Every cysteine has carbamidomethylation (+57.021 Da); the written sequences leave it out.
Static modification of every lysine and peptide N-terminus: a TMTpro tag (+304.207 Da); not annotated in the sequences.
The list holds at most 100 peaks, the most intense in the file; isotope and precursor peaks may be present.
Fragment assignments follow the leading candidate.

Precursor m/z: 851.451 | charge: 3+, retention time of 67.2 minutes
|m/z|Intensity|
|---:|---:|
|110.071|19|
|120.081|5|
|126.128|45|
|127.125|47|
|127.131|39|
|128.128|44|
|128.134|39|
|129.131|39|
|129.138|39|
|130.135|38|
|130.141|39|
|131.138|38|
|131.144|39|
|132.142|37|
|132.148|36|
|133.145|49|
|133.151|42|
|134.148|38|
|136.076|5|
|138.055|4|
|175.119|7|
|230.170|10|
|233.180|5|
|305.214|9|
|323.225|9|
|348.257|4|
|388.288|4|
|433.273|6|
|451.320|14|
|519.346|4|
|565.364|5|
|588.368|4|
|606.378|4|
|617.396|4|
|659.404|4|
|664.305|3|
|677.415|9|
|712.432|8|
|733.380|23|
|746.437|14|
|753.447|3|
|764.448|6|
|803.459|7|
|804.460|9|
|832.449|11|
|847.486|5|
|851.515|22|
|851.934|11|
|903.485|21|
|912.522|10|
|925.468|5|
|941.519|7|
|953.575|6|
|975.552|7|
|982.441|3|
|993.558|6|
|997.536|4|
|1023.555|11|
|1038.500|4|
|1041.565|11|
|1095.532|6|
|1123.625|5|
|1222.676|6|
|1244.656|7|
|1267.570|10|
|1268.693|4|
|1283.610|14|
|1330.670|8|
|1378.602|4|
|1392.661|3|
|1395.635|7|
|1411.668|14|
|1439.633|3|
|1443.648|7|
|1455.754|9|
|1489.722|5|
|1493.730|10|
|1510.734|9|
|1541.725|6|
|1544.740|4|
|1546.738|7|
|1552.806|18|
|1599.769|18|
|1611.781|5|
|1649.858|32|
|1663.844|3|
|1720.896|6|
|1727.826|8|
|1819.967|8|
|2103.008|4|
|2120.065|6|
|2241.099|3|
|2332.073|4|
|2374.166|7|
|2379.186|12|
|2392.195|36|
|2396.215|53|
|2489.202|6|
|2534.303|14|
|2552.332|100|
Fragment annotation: 451.320 is y(1); 565.364 is y(2); 712.432 is y(3); 953.575 is y(5); 1244.656 is y(8); 1455.754 is y(10); 1552.806 is y(11); 1649.858 is y(12); 1720.896 is y(13); 1819.967 is y(14); 2120.065 is y(17); 433.273 is b(1); 733.380 is b(4); 832.449 is b(5); 903.485 is b(6); 1599.769 is b(13); 1727.826 is b(14); 2552.332 is prec; 120.081 is imm F; 305.214 is tag ion; 126.128 is reporter ion; 127.125 is reporter ion; 127.131 is reporter ion; 128.128 is reporter ion; 128.134 is reporter ion; 129.131 is reporter ion; 129.138 is reporter ion; 130.135 is reporter ion; 130.141 is reporter ion; 131.138 is reporter ion; 131.144 is reporter ion; 132.142 is reporter ion; 132.148 is reporter ion; 133.145 is reporter ion; 133.151 is reporter ion; 134.148 is reporter ion
Possible identities:
#1 QGQDVAPPPNPGDQIFNK plus a sodium ion in place of a proton (+21.982 Da), site not determined	highly likely, 90%

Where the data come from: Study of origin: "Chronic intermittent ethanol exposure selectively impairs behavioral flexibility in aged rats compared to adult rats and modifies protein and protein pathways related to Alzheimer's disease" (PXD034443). Species of origin: Rattus norvegicus. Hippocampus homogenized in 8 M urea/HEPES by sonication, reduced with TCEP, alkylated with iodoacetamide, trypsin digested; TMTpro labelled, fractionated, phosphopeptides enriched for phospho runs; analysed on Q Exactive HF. Conditions of this sample: material: hippocampus; time: young adult (8 weeks old at start); tmt mix: ethanol gavage and water gavage rats; fraction: 22. Proteolysis was carried out with trypsin. What were the spectra measured on? Q Exactive HF.